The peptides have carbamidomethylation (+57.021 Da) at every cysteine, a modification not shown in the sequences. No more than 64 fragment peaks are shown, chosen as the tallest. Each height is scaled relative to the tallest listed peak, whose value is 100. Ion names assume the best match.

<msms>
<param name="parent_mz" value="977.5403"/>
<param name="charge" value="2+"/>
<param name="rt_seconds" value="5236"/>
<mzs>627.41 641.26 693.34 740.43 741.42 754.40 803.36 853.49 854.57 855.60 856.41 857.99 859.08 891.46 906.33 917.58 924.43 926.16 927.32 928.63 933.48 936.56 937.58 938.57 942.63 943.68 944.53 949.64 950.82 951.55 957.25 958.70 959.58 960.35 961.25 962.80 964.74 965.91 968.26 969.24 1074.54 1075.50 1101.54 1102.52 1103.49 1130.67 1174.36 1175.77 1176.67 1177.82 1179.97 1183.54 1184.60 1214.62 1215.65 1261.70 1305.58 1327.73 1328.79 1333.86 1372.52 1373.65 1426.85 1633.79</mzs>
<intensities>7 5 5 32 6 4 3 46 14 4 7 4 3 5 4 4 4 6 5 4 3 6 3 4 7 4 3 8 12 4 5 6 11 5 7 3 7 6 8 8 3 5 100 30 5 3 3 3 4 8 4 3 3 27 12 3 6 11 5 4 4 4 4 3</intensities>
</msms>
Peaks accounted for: y8+ (891.46), y10+ (1101.54), y11+ (1214.62), y12+ (1327.73), y13+ (1426.85), b6+ (627.41), b7+ (740.43), b8+ (853.49), b11+ (1177.82), prec-NH3++ (969.24), b7+ isotope (741.42), b8+ isotope (854.57), y10+ isotope (1102.52), y11+ isotope (1215.65), y12+ isotope (1328.79)
Sequence: AVIDEVLLPLNLDDISSK
Conf.: 0.90
Modified residues: none | Elemental formula: C87H148N20O30 | Error: -0.5 ppm | Explained intensity: 57% | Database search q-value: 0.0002 | Precursor neutral mass: 1953.066 Da | Residues the ladder does not order: A1-E5, P9-L10, L12-K18

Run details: Digest: trypsin. Fragmentation by CID. Fragments were measured at unit resolution, so match them within 0.5 m/z.